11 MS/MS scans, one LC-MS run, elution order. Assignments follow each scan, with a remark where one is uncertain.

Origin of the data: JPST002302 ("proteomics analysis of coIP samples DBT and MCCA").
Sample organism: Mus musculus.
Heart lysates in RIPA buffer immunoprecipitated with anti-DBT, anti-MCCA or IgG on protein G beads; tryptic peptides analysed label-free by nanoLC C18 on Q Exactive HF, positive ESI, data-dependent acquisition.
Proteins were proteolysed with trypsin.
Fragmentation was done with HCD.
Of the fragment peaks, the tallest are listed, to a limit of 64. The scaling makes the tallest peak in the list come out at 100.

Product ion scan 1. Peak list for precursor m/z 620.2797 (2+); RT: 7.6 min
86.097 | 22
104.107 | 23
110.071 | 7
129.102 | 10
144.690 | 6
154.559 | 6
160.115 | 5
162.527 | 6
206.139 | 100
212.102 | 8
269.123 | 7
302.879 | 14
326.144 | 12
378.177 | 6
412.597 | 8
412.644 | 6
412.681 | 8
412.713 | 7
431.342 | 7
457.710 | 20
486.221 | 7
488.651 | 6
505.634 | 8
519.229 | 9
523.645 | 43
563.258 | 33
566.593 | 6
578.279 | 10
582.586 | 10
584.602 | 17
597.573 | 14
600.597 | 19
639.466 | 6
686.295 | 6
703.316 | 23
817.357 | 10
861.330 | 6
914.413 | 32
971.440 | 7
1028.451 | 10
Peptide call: GGPGGPGGP(ox)GGPM(ox)GR
Confidence in the match: 35%
Other possibilities: none found
Explained peaks:
- 703.316: y7
- 817.357: y9
- 914.413: y10
- 457.710: y10²⁺
- 971.440: y11
- 486.221: y11²⁺
- 1028.451: y12
- 563.258: y13²⁺
- 212.102: b3
- 269.123: b4
- 326.144: b5
- 686.295: y7-NH3
- 519.229: b8-H2O

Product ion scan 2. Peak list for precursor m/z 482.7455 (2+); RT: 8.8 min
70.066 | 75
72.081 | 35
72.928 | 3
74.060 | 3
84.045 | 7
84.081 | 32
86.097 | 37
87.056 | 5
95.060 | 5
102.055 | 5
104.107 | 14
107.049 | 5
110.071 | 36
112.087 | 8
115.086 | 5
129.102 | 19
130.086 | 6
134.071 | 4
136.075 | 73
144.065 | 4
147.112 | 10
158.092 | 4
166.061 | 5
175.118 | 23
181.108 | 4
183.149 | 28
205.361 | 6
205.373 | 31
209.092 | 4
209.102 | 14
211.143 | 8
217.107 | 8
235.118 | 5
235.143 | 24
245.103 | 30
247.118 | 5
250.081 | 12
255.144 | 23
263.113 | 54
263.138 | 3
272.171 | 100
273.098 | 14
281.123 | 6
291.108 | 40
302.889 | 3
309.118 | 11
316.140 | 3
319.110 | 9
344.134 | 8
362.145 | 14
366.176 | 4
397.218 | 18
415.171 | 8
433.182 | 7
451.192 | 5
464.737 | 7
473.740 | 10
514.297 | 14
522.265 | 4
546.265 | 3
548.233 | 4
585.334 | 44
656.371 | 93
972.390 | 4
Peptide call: (ac)-EHAALEPR
Confidence in the match: 80%
Other possibilities: none found
Explained peaks:
- 175.118: y1
- 272.171: y2
- 514.297: y4
- 585.334: y5
- 656.371: y6
- 397.218: y7²⁺
- 309.118: b2
- 451.192: b4
- 158.092: y1-NH3
- 255.144: y2-NH3
- 291.108: b2-H2O
- 362.145: b3-H2O
- 433.182: b4-H2O
- 546.265: b5-H2O
- 144.065: a1
- 281.123: a2
- 473.740: precursor-H2O²⁺
- 181.108: internal HA-CO
- 209.102: internal HA
- 70.066: Imm-P
- 84.045: Imm-E-H2O
- 86.097: Imm-L/I
- 102.055: Imm-E
- 110.071: Imm-H
- 112.087: Imm-R-NH3

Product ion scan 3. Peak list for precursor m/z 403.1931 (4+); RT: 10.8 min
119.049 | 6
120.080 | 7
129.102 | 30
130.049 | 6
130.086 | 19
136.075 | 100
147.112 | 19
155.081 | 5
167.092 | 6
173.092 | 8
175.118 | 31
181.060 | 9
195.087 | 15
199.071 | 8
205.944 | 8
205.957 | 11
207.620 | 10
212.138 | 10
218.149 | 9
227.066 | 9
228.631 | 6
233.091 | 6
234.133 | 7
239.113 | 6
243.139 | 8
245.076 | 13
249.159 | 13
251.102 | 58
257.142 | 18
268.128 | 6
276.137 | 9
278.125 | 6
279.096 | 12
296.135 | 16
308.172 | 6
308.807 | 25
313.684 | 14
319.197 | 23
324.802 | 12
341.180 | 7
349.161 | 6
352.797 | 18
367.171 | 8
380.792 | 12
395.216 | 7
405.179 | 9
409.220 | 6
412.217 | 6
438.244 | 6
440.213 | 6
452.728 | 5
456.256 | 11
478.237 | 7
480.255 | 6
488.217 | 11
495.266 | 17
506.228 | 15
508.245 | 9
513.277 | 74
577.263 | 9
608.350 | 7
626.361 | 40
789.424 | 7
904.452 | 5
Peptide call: M(ox)KETAEN(deam)YLGHTAK
Confidence in the match: 99%
Other possibilities: none found
Elemental formula: C68H108N18O25S | Calculated monoisotopic mass: 1608.7454 Da | Protein match: Stress-70 protein, mitochondrial (Hspa9, P38647) | Location: 174-187
Explained peaks:
- 147.112: y1
- 218.149: y2
- 319.197: y3
- 456.256: y4
- 228.631: y4²⁺
- 513.277: y5
- 257.142: y5²⁺
- 626.361: y6
- 313.684: y6²⁺
- 789.424: y7
- 395.216: y7²⁺
- 904.452: y8
- 452.728: y8²⁺
- 276.137: b2
- 405.179: b3
- 506.228: b4
- 577.263: b5
- 129.102: y1-H2O
- 130.086: y1-NH3
- 438.244: y4-H2O
- 495.266: y5-H2O
- 608.350: y6-H2O
- 508.245: y9-H2O²⁺
- 212.138: b2-CH4SO
- 341.180: b3-CH4SO
- 488.217: b4-H2O
- 155.081: internal TA-H2O
- 167.092: internal GH-CO
- 173.092: internal TA
- 195.087: internal GH
- 227.066: internal EN(deam)-H2O
- 239.113: internal HT
- 245.076: internal EN(deam)
- 251.102: internal N(deam)Y-CO
- 278.125: internal GHT-H2O
- 279.096: internal N(deam)Y
- 296.135: internal GHT
- 308.172: internal LGH
- 367.171: internal GHTA
- 409.220: internal LGHT
- 136.075: Imm-Y

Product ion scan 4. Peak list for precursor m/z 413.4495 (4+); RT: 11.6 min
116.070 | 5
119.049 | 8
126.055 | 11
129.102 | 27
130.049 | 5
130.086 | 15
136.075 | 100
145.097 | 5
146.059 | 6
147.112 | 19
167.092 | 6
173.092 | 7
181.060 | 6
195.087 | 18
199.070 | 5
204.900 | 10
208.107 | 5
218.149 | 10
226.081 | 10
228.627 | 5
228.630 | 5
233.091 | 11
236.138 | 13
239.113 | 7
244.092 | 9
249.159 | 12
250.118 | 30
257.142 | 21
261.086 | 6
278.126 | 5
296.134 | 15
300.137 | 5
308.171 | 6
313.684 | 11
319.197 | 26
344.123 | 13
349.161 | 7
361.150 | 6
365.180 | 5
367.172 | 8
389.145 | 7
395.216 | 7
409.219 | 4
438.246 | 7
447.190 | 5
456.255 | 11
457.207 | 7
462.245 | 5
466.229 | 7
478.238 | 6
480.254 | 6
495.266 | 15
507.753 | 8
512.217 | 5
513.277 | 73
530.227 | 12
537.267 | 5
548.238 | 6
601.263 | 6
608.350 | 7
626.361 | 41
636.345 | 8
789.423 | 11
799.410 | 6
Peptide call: (ac)-M(ox)KETAENYLGHTAK
Confidence in the match: 90%
Other possibilities: none found
Elemental formula: C70H111N19O25S | Calculated monoisotopic mass: 1649.7719 Da | Protein match: Stress-70 protein, mitochondrial (Hspa9, P38647) | Location: 174-187
Explained peaks:
- 147.112: y1
- 218.149: y2
- 319.197: y3
- 456.255: y4
- 228.630: y4²⁺
- 513.277: y5
- 257.142: y5²⁺
- 626.361: y6
- 313.684: y6²⁺
- 789.423: y7
- 395.216: y7²⁺
- 447.190: b3
- 548.238: b4
- 129.102: y1-H2O
- 130.086: y1-NH3
- 438.246: y4-H2O
- 495.266: y5-H2O
- 608.350: y6-H2O
- 507.753: y9-H2O²⁺
- 300.137: b2-H2O
- 530.227: b4-H2O
- 601.263: b5-H2O
- 145.097: internal TA-CO
- 167.092: internal GH-CO
- 173.092: internal TA
- 195.087: internal GH
- 226.081: internal EN-H2O
- 239.113: internal HT
- 244.092: internal EN
- 278.126: internal GHT-H2O
- 296.134: internal GHT
- 308.171: internal LGH
- 367.172: internal GHTA
- 409.219: internal LGHT
- 136.075: Imm-Y

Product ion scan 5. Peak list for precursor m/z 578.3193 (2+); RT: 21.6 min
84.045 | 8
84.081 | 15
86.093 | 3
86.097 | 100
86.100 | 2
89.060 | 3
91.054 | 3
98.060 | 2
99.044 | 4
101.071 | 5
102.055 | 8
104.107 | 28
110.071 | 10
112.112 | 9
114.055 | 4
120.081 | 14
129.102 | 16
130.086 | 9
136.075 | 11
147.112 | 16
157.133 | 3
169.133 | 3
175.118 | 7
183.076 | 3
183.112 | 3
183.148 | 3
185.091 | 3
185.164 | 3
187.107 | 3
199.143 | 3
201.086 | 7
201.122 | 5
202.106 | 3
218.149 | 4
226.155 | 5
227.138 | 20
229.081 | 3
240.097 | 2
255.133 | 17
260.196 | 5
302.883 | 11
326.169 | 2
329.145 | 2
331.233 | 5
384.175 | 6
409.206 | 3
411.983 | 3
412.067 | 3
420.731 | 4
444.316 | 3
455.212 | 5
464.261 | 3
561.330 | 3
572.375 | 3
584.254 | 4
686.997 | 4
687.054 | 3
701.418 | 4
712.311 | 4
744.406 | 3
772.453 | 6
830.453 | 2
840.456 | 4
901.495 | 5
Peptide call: (+26)-LDEAEQLALK
Confidence in the match: 45%
Other possibilities: (+26)-LDEAEQIALK (confidence 45%)
Explained peaks, assuming the first:
- 147.112: y1
- 260.196: y2
- 331.233: y3
- 444.316: y4
- 572.375: y5
- 701.418: y6
- 772.453: y7
- 901.495: y8
- 255.133: b2
- 384.175: b3
- 455.212: b4
- 584.254: b5
- 712.311: b6
- 129.102: y1-H2O
- 130.086: y1-NH3
- 112.112: a1
- 227.138: a2
- 183.076: internal EA-H2O
- 201.086: internal EA
- 329.145: internal AEQ
- 84.045: Imm-E-H2O
- 84.081: Imm-K-NH3
- 86.097: Imm-L/I
- 101.071: Imm-Q
- 102.055: Imm-E

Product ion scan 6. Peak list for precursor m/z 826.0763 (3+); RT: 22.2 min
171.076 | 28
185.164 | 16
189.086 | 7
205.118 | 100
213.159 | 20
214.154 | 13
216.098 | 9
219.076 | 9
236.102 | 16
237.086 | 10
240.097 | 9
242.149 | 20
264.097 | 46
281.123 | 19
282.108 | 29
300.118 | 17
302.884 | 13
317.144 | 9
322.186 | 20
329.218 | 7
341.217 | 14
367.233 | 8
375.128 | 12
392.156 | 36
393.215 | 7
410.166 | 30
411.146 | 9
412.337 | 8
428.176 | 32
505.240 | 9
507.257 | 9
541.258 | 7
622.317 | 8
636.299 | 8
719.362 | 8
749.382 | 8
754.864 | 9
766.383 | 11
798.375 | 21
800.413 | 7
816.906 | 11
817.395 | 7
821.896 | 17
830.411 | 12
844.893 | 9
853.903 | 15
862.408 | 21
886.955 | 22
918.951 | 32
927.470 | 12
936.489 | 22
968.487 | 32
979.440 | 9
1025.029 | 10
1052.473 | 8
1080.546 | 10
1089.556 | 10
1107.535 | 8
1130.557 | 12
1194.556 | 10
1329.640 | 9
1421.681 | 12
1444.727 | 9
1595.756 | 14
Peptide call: (ac)-EQQIVIQSSGGLSKDDIENM(ox)VK
Confidence in the match: 75%
Other possibilities: none found
Explained peaks:
- 393.215: y3
- 507.257: y4
- 636.299: y5
- 749.382: y6
- 979.440: y8
- 1107.535: y9
- 1194.556: y10
- 1421.681: y13
- 754.864: y14²⁺
- 1595.756: y15
- 798.375: y15²⁺
- 862.408: y16²⁺
- 918.951: y17²⁺
- 1025.029: y19²⁺
- 300.118: b2
- 428.176: b3
- 541.258: b4
- 329.218: y3-CH4SO
- 800.413: y7-CH4SO
- 1130.557: y10-CH4SO
- 1444.727: y14-CH4SO
- 766.383: y15-CH4SO²⁺
- 830.411: y16-CH4SO²⁺
- 853.903: y16-NH3²⁺
- 886.955: y17-CH4SO²⁺
- 1080.546: y20-NH3²⁺
- 282.108: b2-H2O
- 410.166: b3-H2O
- 411.146: b3-NH3
- 622.317: b5-H2O
- 341.217: internal QIV

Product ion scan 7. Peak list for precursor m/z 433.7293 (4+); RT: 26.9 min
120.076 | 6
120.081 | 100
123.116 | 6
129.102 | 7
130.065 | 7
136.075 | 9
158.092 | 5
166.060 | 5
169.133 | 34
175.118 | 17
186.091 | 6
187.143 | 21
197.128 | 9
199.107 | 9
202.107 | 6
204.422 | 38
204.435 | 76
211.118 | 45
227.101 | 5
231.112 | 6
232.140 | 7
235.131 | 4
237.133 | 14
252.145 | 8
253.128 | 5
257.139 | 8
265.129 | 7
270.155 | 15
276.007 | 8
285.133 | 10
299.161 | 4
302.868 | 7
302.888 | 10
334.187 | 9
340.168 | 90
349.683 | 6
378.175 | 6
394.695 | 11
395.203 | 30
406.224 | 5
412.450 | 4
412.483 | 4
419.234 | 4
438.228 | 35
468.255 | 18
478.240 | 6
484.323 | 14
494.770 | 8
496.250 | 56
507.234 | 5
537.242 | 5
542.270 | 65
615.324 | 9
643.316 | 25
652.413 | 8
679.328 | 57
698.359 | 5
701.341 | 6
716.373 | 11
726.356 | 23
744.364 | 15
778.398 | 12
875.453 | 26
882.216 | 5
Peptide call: (ac)-ARPEFTLPVHFYGR
Confidence in the match: 85%
Other possibilities: none found
Elemental formula: C82H118N22O20 | Calculated monoisotopic mass: 1730.8893 Da
Explained peaks:
- 175.118: y1
- 232.140: y2
- 395.203: y3
- 542.270: y4
- 679.328: y5
- 340.168: y5²⁺
- 778.398: y6
- 875.453: y7
- 438.228: y7²⁺
- 494.770: y8²⁺
- 270.155: b2
- 496.250: b4
- 643.316: b5
- 744.364: b6
- 158.092: y1-NH3
- 378.175: y3-NH3
- 252.145: b2-H2O
- 253.128: b2-NH3
- 478.240: b4-H2O
- 726.356: b6-H2O
- 468.255: a4
- 615.324: a5
- 716.373: a6
- 169.133: internal PV-CO
- 197.128: internal PV
- 199.107: internal PE-CO
- 227.101: internal PE
- 237.133: internal VH
- 257.139: internal HF-CO
- 285.133: internal HF
- 334.187: internal PVH
- 701.341: internal PVHFYG
- 120.081: Imm-F
- 136.075: Imm-Y

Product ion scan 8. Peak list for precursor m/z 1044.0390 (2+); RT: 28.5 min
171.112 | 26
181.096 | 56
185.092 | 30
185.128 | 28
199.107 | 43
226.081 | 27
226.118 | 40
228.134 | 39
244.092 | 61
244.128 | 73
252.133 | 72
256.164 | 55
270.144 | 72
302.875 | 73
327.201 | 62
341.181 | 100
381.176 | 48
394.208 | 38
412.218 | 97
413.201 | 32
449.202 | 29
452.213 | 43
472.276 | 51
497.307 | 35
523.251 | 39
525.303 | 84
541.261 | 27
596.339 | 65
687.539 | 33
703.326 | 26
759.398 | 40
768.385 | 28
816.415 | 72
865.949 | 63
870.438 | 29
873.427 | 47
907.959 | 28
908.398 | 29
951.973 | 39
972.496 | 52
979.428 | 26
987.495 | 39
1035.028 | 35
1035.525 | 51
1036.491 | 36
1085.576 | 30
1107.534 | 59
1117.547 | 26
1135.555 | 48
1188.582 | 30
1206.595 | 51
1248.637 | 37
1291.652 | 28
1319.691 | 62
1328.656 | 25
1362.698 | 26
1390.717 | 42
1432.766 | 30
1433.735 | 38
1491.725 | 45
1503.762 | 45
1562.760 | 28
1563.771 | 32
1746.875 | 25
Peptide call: unidentified

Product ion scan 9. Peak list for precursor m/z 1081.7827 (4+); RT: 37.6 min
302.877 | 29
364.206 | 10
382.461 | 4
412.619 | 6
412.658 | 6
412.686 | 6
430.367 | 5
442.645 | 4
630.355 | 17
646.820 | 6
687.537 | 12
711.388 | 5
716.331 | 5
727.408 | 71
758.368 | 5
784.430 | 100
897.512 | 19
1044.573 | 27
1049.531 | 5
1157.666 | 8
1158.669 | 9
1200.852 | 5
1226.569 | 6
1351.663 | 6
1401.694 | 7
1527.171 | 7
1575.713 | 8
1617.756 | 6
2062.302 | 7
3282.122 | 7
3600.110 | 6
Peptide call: SSAAQAIHPGYGFLSENMEFAELC(cam)KQEGIIFIGPPSSAIR via the M+1 peak
Confidence in the match: 35%
Other possibilities: SSAAQ(deam)AIHPGYGFLSENMEFAELC(cam)KQEGIIFIGPPSSAIR (confidence 15%)
Explained peaks, assuming the first:
- 630.355: y6
- 727.408: y7
- 364.206: y7²⁺
- 784.430: y8
- 897.512: y9
- 1044.573: y10
- 1157.666: y11
- 1527.171: b28²⁺
- 1158.669: y11+i

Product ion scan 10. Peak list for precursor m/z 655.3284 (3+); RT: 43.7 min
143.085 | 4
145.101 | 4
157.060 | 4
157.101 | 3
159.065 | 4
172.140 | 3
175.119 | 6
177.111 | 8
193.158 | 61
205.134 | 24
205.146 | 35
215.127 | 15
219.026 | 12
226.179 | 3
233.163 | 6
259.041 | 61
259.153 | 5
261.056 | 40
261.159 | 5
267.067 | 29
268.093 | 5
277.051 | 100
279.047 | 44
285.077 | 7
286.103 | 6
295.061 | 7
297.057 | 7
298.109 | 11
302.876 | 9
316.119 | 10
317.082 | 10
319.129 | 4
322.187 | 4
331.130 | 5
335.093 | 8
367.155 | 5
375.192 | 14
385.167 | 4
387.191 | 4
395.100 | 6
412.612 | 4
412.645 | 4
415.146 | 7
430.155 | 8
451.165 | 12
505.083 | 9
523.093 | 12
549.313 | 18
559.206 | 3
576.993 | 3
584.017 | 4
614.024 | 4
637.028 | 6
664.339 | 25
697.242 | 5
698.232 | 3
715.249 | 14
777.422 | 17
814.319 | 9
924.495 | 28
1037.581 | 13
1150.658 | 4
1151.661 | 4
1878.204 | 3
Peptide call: (ac)-DQEGQDVLLFIDNIFR
Confidence in the match: 85%
Other possibilities: none found
Elemental formula: C88H134N22O29 | Calculated monoisotopic mass: 1962.9687 Da | Protein match: ATP synthase F(1) complex catalytic subunit beta, mitochondrial (Atp5f1b, P56480) | Location: 295-310
Explained peaks:
- 175.119: y1
- 322.187: y2
- 549.313: y4
- 664.339: y5
- 777.422: y6
- 924.495: y7
- 1037.581: y8
- 1150.658: y9
- 286.103: b2
- 415.146: b3
- 715.249: b6
- 814.319: b7
- 268.093: b2-H2O
- 697.242: b6-H2O
- 698.232: b6-NH3
- 1151.661: y9+i

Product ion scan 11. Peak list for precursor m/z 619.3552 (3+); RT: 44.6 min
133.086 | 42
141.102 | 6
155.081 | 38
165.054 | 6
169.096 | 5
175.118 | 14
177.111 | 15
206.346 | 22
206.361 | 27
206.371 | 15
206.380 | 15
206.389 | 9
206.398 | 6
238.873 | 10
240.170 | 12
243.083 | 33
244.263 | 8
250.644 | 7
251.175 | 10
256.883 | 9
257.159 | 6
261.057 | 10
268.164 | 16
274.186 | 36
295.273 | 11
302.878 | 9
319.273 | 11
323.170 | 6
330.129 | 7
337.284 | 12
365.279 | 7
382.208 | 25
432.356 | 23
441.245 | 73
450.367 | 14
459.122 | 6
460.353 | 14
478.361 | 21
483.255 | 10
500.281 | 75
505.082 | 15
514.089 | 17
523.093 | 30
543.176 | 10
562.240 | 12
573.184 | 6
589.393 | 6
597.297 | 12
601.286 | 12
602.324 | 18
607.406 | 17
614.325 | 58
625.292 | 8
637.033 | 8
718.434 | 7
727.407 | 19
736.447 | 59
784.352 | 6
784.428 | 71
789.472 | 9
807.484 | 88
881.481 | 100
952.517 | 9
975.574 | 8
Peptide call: RSAMRAVAALLTNPEVR via the M+1 peak
Confidence in the match: 55%
Other possibilities: none found
Explained peaks:
- 175.118: y1
- 274.186: y2
- 500.281: y4
- 250.644: y4²⁺
- 614.325: y5
- 257.159: y2-NH3
- 483.255: y4-NH3
- 597.297: y5-NH3